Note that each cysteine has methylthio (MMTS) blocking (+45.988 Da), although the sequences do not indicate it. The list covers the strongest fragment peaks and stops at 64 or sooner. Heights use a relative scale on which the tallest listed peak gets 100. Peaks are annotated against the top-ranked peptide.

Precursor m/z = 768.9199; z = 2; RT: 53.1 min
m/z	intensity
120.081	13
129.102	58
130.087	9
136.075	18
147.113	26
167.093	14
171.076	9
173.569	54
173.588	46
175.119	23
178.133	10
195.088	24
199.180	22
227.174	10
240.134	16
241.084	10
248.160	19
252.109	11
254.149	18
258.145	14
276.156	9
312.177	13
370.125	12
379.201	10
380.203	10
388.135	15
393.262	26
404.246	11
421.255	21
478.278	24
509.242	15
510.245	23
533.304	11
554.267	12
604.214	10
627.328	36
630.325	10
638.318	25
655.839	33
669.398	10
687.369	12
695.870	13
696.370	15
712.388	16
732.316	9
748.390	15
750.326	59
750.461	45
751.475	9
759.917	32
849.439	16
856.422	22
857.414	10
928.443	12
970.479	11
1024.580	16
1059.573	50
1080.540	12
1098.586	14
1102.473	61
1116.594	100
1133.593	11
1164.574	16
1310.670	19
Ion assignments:
  129.102 y1-H2O
  130.087 y1-NH3
  147.113 y1
  199.180 a2
  227.174 b2
  252.109 int(GHG)
  258.145 y2-H2O
  276.156 y2
  393.262 a4
  404.246 y3
  421.255 b4
  478.278 b5
  627.328 y11++
  655.839 y12++
  695.870 b13++
  696.370 b13++ 13C
  712.388 y13++
  748.390 y6
  759.917 precursor-H2O++
  849.439 y7
  1059.573 y9
  1098.586 y10-H2O
  1116.594 y10
  1133.593 b11
  1310.670 y12
Top candidate: ILGHGPLTSEQKEK
Confidence in the match: confident
Modified residues: none
Molecular formula: C67H113N19O22
Precursor error: -3.6 ppm
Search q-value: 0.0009
Source protein: Odorant-binding protein 1a (Obp1a, Q9D3H2)
Position in protein: 124-137
Protein's organism: Mus musculus

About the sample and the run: Origin (species): Mus musculus. Recorded for this sample: material: lacrimal gland; strain: BALB/c; health: healthy control; time: 38 weeks of age; extract: urea lysate, S-Trap tryptic digest. Protease for the digest: trypsin. Acquisition details: instrument Orbitrap Fusion ETD, fragmentation HCD.